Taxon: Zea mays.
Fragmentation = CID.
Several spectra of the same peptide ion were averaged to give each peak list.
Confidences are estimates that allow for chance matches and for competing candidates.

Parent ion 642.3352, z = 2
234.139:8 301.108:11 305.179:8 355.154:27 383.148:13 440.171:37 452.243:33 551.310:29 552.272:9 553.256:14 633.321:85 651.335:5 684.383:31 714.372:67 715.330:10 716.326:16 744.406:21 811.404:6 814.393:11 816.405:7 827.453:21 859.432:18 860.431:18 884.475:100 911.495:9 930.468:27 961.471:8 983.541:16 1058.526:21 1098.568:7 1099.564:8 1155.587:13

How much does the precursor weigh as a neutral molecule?
A neutral mass of 1282.656 Da follows from (m/z − 1.00728) × 2.

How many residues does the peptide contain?
A total of 12 residues.

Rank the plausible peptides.
QGDVGLYVFASK (prob. 99%)

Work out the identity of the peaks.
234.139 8 y2
301.108 11 b3
305.179 8 y3
355.154 27 n/a
383.148 13 b4-NH3
440.171 37 b5-NH3
452.243 33 y4
551.310 29 y5
552.272 9 b6-H2O
553.256 14 b6-NH3
633.321 85 parent-H2O++
651.335 5 n/a
684.383 31 n/a
714.372 67 y6
715.330 10 b7-H2O
716.326 16 n/a
744.406 21 n/a
811.404 6 n/a
814.393 11 b8-H2O
816.405 7 n/a
827.453 21 y7
859.432 18 n/a
860.431 18 n/a
884.475 100 y8
911.495 9 n/a
930.468 27 n/a
961.471 8 b9-H2O
983.541 16 y9
1058.526 21 n/a
1098.568 7 y10
1099.564 8 y10 M+1
1155.587 13 y11